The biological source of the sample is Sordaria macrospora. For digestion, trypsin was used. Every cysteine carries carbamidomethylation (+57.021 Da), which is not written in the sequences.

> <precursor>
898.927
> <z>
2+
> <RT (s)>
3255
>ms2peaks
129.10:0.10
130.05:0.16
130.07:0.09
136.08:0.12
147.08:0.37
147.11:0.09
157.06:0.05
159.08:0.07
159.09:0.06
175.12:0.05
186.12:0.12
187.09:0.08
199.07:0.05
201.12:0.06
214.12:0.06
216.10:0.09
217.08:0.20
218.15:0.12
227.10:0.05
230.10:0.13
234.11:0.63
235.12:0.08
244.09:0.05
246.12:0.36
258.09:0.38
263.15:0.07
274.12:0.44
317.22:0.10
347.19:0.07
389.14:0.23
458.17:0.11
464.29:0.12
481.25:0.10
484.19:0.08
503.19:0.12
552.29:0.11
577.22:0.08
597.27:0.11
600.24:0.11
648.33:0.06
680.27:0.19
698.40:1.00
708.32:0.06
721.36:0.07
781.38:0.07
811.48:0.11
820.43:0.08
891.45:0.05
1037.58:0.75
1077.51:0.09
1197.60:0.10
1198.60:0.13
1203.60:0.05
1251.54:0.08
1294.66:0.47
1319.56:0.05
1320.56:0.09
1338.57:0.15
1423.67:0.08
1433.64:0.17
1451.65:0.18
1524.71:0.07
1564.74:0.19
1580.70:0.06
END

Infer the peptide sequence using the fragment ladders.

From precursor m/z 898.927 and charge 2+, the neutral mass comes to 1795.839 Da.

The y ions, taken from the C-terminus, build up from water plus a proton (19.018):
y1 147.11: +128.09 = K
y2 218.15: +71.04 = A
y3 317.22: +99.07 = V
y4 464.29: +147.07 = F
y6 698.40: +234.11 = possibly A + Y, or F + S, or H + P
y7 811.48: +113.08 = L/I
y9 1037.58: +226.10 = possibly E + P
y10 1197.60: +160.02 = C(+57.02)
y11 1294.66: +97.06 = P
What is left from the last y ion to MH+: 502.19 = a gap that this step does not resolve

Take a proton (1.007) as the start and read the b series from the N-terminus:
b2 274.12: +273.11 = possibly C(+57.02) + L/I, or S + W
b3 389.14: +115.02 = D
b4 503.19: +114.05 = N
b5 600.24: +97.05 = P

The steps fix <273.11>DNPC<226.10>L<234.11>FVAK, where a mass stands for residues that they leave open. Read L as L or I.

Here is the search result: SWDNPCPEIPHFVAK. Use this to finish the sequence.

273.11 Da is SW, whose residues add up to 273.111.
226.10 Da is PE, whose residues add up to 226.095.
234.11 Da is PH, whose residues add up to 234.112.
Its calculated mass is 1795.835 Da, and the precursor gives 1795.839.

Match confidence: 0.99
What each peak is: 129.10 (y1-H2O), 147.11 (y1), 159.09 (imm W), 201.12 (y2-NH3), 218.15 (y2), 227.10 (int. PE), 230.10 (int. PC-CO), 235.12 (int. PH), 246.12 (a2), 258.09 (int. PC), 274.12 (b2), 317.22 (y3), 389.14 (b3), 464.29 (y4), 481.25 (int. PHFV), 484.19 (int. PCPE), 503.19 (b4), 552.29 (int. PHFVA), 597.27 (int. PCPEI), 600.24 (b5), 698.40 (y6), 721.36 (int. PEIPHF), 811.48 (y7), 1037.58 (y9), 1197.60 (y10), 1198.60 (y10 isotope), 1294.66 (y11)